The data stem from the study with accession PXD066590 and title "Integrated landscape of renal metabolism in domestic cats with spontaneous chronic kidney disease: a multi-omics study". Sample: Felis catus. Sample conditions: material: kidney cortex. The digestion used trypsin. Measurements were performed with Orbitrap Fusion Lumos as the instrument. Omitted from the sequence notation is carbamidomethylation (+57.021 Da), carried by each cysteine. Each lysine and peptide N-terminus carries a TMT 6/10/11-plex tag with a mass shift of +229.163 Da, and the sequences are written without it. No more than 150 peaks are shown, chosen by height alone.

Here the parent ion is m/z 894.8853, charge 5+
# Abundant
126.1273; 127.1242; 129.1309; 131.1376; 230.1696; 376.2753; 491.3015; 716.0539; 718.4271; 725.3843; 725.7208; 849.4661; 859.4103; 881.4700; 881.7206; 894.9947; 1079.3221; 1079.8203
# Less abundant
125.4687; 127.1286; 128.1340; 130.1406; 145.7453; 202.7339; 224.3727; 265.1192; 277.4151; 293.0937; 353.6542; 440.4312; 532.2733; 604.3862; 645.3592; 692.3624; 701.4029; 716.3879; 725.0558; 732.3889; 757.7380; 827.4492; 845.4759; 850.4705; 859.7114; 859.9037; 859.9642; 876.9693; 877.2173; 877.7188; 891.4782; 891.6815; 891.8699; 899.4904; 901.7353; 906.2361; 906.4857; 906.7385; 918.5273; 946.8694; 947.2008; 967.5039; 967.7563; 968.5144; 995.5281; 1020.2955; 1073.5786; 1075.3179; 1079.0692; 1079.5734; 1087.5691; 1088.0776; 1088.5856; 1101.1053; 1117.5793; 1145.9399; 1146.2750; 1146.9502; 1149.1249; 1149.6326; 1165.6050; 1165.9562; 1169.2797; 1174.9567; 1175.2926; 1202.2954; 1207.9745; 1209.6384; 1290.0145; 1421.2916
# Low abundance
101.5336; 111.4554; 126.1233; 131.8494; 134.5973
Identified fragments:
- y1, 376.28
- y2, 491.30
- y3, 604.39
- y4, 718.43
- y5, 849.47
- y14^2+, 995.53
- y17^2+, 1149.12
- y19^3+, 918.53
- b3, 532.27
- b4, 645.36
- b5, 732.39
- b6, 845.48
- b14^2+, 859.41
- b15^3+, 692.36
- b16^2+, 1087.57
- b16^3+, 725.38
- b17^3+, 757.74
- b20^3+, 946.87
- b26^3+, 1145.94
- b27^3+, 1174.96
- b28^3+, 1207.97
- y4-17, 701.40
- b6-18, 827.45
- b16-17^2+, 1079.07
- prec-17^5+, 891.48
- cleaved tag, 230.17
- tag reporter, 126.12
- tag reporter, 126.13
- tag reporter, 127.12
- tag reporter, 127.13
- tag reporter, 128.13
- tag reporter, 129.13
- tag reporter, 130.14
- tag reporter, 131.14
- b16^3+ iso1, 725.72
- y5 iso1, 850.47
- prec-17^5+ iso1, 891.68
- b20^3+ iso1, 947.20
- b16-17^2+ iso1, 1079.57
- b26^3+ iso1, 1146.28
- y17^2+ iso1, 1149.63
- b27^3+ iso1, 1175.29
Call: ACALSIAESCRPGDKVPPIKPNAGEESVMNLDK, probability 99%
Molecular formula: C181[13C]16H329N47[15N]4O59S3; Precursor mass error: +0.2 ppm; Explained intensity: 55%; Bond coverage: 17 of 32; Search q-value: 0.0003; Source protein: Succinate dehydrogenase [ubiquinone] flavoprotein subunit, mitochondrial (SDHA, A0ABI7VTC6); Protein's organism: Felis catus